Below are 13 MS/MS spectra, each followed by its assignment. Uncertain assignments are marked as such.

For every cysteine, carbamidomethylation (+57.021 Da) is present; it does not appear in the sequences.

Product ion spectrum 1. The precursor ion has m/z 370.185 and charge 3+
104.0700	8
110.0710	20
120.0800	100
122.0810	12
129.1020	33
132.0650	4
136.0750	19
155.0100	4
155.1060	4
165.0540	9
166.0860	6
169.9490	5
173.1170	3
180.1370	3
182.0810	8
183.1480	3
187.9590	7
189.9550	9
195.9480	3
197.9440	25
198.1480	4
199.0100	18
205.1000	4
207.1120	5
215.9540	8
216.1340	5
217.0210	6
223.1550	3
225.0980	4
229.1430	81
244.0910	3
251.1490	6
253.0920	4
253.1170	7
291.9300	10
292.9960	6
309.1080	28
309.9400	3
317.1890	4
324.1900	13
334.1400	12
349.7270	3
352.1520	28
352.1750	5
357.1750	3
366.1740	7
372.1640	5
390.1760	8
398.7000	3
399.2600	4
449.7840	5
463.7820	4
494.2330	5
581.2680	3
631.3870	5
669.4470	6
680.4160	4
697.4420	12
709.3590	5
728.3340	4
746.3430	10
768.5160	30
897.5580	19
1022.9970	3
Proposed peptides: unidentified
Neutral mass: 1107.533 Da

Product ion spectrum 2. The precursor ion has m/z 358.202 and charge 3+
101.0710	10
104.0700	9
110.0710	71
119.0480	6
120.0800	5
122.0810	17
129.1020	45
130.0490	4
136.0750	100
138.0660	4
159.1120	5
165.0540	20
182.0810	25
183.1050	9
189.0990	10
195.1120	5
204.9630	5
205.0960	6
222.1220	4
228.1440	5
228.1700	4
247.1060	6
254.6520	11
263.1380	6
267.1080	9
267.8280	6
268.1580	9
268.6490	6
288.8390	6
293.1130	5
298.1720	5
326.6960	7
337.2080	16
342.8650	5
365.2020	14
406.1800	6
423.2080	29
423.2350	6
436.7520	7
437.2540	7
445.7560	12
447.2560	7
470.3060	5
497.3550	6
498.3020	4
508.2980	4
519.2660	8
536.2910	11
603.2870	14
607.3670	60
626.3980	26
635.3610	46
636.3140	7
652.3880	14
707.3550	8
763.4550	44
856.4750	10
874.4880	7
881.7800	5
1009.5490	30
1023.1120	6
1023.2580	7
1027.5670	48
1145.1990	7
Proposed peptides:
1) HERIVKQY | 0.95
Modifications: none
Matched intensity: 50%
Protein: Coiled-coil and C2 domain-containing protein 1A (CC2D1A, Q6P1N0)
Protein positions: 378-385
Neutral mass: 1071.584 Da
Fragment matches: y1 182.0810; b2 267.1080; b3 423.2080; b4 536.2910; b4^2+ 268.6490; b5 635.3610; b6 763.4550; y2-NH3 293.1130; b3-NH3 406.1800; b4-NH3 519.2660; b7-NH3 874.4880; b7-H2O^2+ 437.2540; a4 508.2980; a5 607.3670; int VK 228.1700; int RIVK 497.3550; int ERIV 498.3020; Q immonium 101.0710; H immonium 110.0710; Y immonium 136.0750

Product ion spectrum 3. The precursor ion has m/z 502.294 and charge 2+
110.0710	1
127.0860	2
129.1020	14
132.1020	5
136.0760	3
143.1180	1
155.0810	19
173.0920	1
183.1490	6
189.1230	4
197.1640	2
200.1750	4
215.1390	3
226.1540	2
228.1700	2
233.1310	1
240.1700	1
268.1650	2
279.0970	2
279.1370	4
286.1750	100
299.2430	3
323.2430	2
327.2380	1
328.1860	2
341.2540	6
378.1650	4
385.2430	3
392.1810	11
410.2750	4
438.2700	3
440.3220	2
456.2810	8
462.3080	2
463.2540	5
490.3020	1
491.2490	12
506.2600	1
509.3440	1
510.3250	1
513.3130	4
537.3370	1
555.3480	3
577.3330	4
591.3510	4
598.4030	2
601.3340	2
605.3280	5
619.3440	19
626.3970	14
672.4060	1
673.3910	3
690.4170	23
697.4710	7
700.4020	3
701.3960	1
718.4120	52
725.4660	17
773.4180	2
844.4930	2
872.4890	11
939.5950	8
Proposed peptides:
1) KVIDYVPGI | 0.98
Modifications: none
Matched intensity: 70%
Protein: Protein mono-ADP-ribosyltransferase TIPARP (TIPARP, Q7Z3E1)
Protein positions: 180-188
Neutral mass: 1002.573 Da
Fragment matches: y1 132.1020; y2 189.1230; y3 286.1750; y4 385.2430; b2 228.1700; b3 341.2540; b4 456.2810; b5 619.3440; b6 718.4120; b8 872.4890; y3-H2O 268.1650; b3-H2O 323.2430; b4-H2O 438.2700; b5-H2O 601.3340; b6-H2O 700.4020; a2 200.1750; a5 591.3510; a6 690.4170; a8 844.4930; int PG-CO 127.0860; int PG 155.0810; int DY 279.0970; int VID 328.1860; int DYV 378.1650; int IDY 392.1810; int VIDY 491.2490; Y immonium 136.0760

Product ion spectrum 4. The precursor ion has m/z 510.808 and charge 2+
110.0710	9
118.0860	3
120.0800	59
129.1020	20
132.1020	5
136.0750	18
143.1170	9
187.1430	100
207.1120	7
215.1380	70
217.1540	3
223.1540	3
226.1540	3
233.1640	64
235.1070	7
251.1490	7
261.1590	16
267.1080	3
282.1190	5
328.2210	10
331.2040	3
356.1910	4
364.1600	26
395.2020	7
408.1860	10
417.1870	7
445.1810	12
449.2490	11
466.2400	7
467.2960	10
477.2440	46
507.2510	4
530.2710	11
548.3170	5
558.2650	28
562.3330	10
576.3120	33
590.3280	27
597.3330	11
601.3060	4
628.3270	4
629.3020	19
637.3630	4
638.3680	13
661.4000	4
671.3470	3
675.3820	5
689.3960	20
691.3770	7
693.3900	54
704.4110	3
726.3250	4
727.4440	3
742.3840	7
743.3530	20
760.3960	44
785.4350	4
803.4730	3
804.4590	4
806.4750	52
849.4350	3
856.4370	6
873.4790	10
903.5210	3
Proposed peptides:
1) TLLPEHIVV | 0.95
Modifications: none
Matched intensity: 44%
Protein: Gamma-parvin (PARVG, Q9HBI0)
Protein positions: 57-65
Neutral mass: 1019.601 Da
Fragment matches: y1 118.0860; y2 217.1540; y4 467.2960; y6 693.3900; y7 806.4750; b2 215.1380; b3 328.2210; b6 691.3770; b7 804.4590; b8 903.5210; y6-H2O 675.3820; a2 187.1430; int PEH 364.1600; int LPEH 477.2440; int PEHIV 576.3120; H immonium 110.0710

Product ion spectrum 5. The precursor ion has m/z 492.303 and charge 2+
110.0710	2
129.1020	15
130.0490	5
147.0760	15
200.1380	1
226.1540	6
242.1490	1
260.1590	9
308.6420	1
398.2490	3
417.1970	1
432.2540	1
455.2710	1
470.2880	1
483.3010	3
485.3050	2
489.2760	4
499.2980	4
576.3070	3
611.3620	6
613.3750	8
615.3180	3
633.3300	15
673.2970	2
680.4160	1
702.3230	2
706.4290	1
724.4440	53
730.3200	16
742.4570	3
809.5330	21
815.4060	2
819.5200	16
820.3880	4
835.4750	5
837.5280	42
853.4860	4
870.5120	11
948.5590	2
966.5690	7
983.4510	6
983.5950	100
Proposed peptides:
1) IQRTPKIQ | 0.95
Modifications: none
Matched intensity: 73%
Protein: Beta-2-microglobulin (B2M, P61769)
Protein positions: 21-28
Neutral mass: 982.591 Da
Fragment matches: y1 147.0760; y2 260.1590; y4 485.3050; y6 742.4570; y7 870.5120; b2 242.1490; b3 398.2490; b4 499.2980; b6 724.4440; b7 837.5280; y1-NH3 130.0490; y7-NH3 853.4860; b6-H2O 706.4290; b7-H2O 819.5200; a7 809.5330; parent-H2O^2+ 483.3010; parent 983.5950; int PK 226.1540

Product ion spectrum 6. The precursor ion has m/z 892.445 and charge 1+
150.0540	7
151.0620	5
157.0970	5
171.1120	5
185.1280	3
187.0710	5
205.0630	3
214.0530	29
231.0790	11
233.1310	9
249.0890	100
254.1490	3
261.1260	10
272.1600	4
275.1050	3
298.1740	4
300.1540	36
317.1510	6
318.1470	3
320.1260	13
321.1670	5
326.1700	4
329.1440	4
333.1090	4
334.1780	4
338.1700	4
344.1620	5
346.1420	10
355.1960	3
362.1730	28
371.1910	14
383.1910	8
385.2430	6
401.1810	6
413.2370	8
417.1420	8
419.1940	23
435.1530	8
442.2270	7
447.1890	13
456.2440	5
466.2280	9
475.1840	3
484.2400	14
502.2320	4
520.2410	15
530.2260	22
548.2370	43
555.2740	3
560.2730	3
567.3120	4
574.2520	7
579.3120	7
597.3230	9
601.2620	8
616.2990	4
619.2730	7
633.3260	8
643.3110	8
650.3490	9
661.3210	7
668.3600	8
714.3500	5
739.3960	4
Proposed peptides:
1) M(ox)TIGELAAA | 0.50
2) TM(ox)IGEIAAA | 0.45
The fragments do not clearly separate these candidates.
Neutral mass: 891.438 Da
Fragment matches under the best match: b2 249.0890; b3 362.1730; b4 419.1940; b5 548.2370; b6 661.3210; y5-H2O 456.2440; b3-CH4SO 298.1740; b4-CH4SO 355.1960; b4-H2O 401.1810; b5-CH4SO 484.2400; b5-H2O 530.2260; b6-CH4SO 597.3230; b6-H2O 643.3110; b7-CH4SO 668.3600; b7-H2O 714.3500; b8-CH4SO 739.3960; a3 334.1780; a5 520.2410; a6 633.3260; int TIG-H2O 254.1490; int TIG 272.1600; int IGE 300.1540; int GELA 371.1910; int IGEL 413.2370

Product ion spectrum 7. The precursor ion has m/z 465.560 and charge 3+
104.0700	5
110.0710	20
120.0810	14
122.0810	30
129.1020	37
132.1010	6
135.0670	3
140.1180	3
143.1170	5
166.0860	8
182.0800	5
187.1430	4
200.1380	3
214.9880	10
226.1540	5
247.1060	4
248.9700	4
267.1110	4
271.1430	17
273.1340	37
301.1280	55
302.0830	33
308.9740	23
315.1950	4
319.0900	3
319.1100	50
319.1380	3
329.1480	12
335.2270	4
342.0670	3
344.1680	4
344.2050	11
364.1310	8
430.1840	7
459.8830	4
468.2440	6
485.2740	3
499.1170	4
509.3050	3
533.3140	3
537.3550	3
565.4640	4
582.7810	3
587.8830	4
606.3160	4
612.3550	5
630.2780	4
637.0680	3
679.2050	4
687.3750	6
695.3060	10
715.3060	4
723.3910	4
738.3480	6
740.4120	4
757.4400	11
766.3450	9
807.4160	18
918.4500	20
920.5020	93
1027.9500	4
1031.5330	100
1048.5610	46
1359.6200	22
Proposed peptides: not identified
Neutral mass: 1393.658 Da

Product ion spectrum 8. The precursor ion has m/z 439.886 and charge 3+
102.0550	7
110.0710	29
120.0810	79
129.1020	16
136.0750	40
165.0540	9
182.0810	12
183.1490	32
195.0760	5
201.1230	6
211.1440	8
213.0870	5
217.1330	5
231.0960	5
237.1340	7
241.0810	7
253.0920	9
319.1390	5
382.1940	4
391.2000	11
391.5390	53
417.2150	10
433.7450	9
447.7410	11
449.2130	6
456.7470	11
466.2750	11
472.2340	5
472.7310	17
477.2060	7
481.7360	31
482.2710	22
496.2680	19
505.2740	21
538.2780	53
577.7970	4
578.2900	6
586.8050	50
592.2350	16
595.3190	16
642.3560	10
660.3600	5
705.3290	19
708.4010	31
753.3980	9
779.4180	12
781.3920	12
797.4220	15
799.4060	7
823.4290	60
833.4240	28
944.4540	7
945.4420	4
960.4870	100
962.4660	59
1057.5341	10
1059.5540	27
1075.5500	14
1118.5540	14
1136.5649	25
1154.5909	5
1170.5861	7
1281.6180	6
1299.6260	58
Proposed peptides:
1) EEVHDLERKY | 0.99
Modifications: none
Matched intensity: 35%
Neutral mass: 1316.636 Da
Fragment matches: y1 182.0810; y3 466.2750; y4 595.3190; y5 708.4010; y6 823.4290; y7 960.4870; y8 1059.5540; b9 1136.5649; y4-NH3 578.2900; y7-NH3^2+ 472.2340; y9-H2O 1170.5861; b2-H2O 241.0810; b4-H2O 477.2060; b5-H2O 592.2350; b9-H2O 1118.5540; a1 102.0550; a2 231.0960; H immonium 110.0710; Y immonium 136.0750

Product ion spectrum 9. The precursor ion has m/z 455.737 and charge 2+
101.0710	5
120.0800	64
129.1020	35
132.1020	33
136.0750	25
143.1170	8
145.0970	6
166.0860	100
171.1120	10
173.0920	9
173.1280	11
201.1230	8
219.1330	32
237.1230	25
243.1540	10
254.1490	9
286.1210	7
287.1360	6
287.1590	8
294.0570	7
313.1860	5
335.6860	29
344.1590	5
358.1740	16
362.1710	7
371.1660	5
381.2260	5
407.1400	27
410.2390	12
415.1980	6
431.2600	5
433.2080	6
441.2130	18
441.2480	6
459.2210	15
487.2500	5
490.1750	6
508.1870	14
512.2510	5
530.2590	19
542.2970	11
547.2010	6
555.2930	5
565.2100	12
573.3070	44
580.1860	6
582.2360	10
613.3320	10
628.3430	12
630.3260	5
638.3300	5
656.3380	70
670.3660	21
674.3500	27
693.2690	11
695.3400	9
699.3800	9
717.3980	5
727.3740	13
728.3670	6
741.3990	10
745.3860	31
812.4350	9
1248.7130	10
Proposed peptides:
1) KSPPYTAF | 0.95
Modifications: none
Matched intensity: 52%
Protein: Eukaryotic translation initiation factor 4B (EIF4B, P23588)
Protein positions: 92-99
Neutral mass: 909.459 Da
Fragment matches: y1 166.0860; y2 237.1230; y6 695.3400; b3 313.1860; b4 410.2390; b5 573.3070; b6 674.3500; b7 745.3860; b5-H2O 555.2930; b6-H2O 656.3380; b7-H2O 727.3740; b7-NH3 728.3670; int TA-CO 145.0970; int TA 173.0920; int PYT-H2O 344.1590; int PPY 358.1740; int PYT 362.1710; int PYTA 433.2080; int PPYT 459.2210; int PPYTA 530.2590; F immonium 120.0800; Y immonium 136.0750

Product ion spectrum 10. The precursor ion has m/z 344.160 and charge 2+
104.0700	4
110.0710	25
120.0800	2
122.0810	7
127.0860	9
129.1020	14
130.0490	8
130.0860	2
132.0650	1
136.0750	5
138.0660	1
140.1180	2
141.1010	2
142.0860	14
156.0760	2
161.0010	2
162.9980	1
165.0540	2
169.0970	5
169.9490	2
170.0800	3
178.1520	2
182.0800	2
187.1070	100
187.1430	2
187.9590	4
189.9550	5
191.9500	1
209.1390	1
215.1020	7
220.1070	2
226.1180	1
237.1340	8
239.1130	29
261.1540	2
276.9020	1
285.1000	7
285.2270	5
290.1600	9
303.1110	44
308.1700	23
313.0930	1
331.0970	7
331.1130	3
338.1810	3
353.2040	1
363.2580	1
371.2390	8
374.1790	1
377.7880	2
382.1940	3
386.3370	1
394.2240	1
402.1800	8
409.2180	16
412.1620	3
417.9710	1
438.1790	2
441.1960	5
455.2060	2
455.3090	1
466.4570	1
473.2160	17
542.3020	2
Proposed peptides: unassigned
Neutral mass: 686.305 Da

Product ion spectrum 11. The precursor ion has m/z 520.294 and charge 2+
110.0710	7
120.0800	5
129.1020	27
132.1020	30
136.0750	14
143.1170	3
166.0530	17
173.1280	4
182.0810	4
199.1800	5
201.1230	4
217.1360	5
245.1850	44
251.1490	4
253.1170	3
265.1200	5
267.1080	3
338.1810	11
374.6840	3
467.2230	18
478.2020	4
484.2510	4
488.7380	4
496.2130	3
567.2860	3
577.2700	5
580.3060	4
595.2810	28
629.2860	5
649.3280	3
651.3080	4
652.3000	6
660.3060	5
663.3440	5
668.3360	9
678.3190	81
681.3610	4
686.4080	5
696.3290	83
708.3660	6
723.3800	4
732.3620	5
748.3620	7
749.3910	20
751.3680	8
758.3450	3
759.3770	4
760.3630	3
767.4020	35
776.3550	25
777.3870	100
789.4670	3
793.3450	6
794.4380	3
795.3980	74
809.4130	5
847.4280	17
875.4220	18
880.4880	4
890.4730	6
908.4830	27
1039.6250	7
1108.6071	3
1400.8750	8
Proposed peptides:
1) SLHEQTVLL | 0.98
Modifications: none
Matched intensity: 66%
Protein: RNA helicase aquarius (AQR, O60306)
Protein positions: 139-147
Neutral mass: 1038.573 Da
Fragment matches: y1 132.1020; y2 245.1850; b2 201.1230; b3 338.1810; b4 467.2230; b5 595.2810; b6 696.3290; b7 795.3980; b8 908.4830; b5-H2O 577.2700; b6-H2O 678.3190; b7-H2O 777.3870; b8-H2O 890.4730; a2 173.1280; a5 567.2860; a6 668.3360; a7 767.4020; a8 880.4880; int LH 251.1490; int HE 267.1080; int HEQT 496.2130; H immonium 110.0710

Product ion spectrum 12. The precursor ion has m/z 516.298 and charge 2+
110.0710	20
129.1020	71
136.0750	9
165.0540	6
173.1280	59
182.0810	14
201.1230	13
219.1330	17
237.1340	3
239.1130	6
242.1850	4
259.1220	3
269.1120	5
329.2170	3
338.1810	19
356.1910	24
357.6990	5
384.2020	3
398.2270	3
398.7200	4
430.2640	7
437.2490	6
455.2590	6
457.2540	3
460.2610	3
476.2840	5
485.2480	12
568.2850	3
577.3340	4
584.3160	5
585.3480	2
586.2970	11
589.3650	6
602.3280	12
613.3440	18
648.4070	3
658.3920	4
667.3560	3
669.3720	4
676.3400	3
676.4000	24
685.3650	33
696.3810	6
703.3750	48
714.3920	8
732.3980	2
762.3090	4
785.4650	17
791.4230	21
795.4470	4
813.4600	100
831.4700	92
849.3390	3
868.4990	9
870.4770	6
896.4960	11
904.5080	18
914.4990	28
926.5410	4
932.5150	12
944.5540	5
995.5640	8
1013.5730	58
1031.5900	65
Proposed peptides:
1) VTKTFVTHV | 0.50
2) VKTTFVHTV | 0.20
Neutral mass: 1030.581 Da
Fragment matches under the best match: y3 356.1910; y4 455.2590; y5 602.3280; y6 703.3750; y7 831.4700; y8 932.5150; b2 201.1230; b3 329.2170; b4 430.2640; b5 577.3340; b6 676.4000; b8 914.4990; y2-H2O 237.1340; y3-H2O 338.1810; y4-H2O 437.2490; y5-H2O 584.3160; y6-H2O 685.3650; y7-H2O 813.4600; b6-H2O 658.3920; b8-H2O 896.4960; a2 173.1280; a6 648.4070; parent 1031.5900; int TH 239.1130; int KTFV 476.2840; int FVTH 485.2480; H immonium 110.0710

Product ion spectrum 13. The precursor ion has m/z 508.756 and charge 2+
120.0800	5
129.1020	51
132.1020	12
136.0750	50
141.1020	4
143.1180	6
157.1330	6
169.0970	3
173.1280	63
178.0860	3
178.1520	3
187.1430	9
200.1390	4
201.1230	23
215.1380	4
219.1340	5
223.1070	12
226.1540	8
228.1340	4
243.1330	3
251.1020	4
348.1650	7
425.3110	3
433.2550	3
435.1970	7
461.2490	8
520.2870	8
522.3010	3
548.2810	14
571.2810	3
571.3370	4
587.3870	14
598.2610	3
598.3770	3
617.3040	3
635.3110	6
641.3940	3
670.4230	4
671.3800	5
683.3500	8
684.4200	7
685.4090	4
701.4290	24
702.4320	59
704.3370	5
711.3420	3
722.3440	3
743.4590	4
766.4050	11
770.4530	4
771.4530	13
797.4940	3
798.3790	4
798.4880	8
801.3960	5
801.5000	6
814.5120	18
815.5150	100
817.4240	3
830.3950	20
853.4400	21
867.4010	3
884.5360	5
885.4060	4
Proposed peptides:
1) KAFNSSSYL | 0.95
Modifications: none
Matched intensity: 18%
Protein: Zinc finger protein 490 (ZNF490, Q9ULM2)
Protein positions: 397-405
Neutral mass: 1015.497 Da
Fragment matches: y1 132.1020; b2 200.1390; b4 461.2490; b5 548.2810; b6 635.3110; b7 722.3440; b8 885.4060; b6-H2O 617.3040; b7-H2O 704.3370; b8-H2O 867.4010; a4 433.2550; a5 520.2870; F immonium 120.0800; Y immonium 136.0750

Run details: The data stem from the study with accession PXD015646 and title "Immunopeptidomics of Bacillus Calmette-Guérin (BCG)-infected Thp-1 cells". PMA-differentiated THP-1 cells infected with BCG-GFP; lysis, immunoprecipitation with W6/32 (HLA class I), acid elution, RP-HPLC cleanup into two pooled fractions (odd/even); nanoLC-MS/MS on Orbitrap Fusion Lumos, HCD, searched with no enzyme specificity. No digest: the peptides were measured without adding a protease. The spectra were recorded on Orbitrap Fusion Lumos.